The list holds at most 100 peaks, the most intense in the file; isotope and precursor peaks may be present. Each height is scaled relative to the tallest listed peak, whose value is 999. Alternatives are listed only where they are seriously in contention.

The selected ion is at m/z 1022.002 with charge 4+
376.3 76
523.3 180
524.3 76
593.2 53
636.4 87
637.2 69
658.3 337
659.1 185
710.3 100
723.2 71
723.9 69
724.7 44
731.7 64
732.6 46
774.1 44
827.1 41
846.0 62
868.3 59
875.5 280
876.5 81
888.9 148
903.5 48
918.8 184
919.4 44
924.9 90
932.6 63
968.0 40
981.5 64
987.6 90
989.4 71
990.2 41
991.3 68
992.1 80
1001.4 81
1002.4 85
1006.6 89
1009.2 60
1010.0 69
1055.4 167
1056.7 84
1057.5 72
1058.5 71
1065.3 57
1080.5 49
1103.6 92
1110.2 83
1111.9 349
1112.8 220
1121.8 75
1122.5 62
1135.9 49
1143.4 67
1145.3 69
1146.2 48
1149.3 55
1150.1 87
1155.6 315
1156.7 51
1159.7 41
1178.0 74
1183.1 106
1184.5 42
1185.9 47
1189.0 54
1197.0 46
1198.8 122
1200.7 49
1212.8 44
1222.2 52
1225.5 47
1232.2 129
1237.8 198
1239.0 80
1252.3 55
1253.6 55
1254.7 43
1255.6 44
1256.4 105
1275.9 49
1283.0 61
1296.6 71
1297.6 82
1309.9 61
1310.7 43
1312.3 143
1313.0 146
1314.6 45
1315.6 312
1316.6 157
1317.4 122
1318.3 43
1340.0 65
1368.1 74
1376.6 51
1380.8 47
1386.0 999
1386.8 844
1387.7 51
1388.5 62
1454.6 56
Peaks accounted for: 376.3 (y1) | 523.3 (y2) | 636.4 (y3) | 1001.4 (y6) | 1315.6 (y9) | 658.3 (y9^2) | 888.9 (y13^2) | 1178.0 (y18^2) | 593.2 (b3) | 1055.4 (b15^2) | 1111.9 (b16^2) | 1312.3 (b20^2) | 1386.0 (b21^2) | 1297.6 (y9-H2O) | 1198.8 (b18^2 or y28^3) | 524.3 (y2 M+1)
Peptide call: (tmt)-FDTVEDFWALYNHIQLSSNLM(ox)PGC(cam)DYSLFK(tmt) 0.99
Modified residues: a TMT 6/10/11-plex tag on the N-terminus, oxidation on M21, carbamidomethylation on C24 and a TMT 6/10/11-plex tag on K30
Cleavages seen: 11 of 29
From protein: Eukaryotic translation initiation factor 4E (EIF4E, P06730)
Residues: 66-95
Measured neutral mass: 4083.979 Da

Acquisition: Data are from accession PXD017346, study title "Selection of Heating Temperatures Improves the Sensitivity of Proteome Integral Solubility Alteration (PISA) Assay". Source organism: Homo sapiens. Sample conditions: material: cell line lysate. Proteins were subjected to digestion with trypsin. Recorded with CID fragmentation (instrument: Orbitrap Fusion). Fragment tolerance: 0.5 m/z.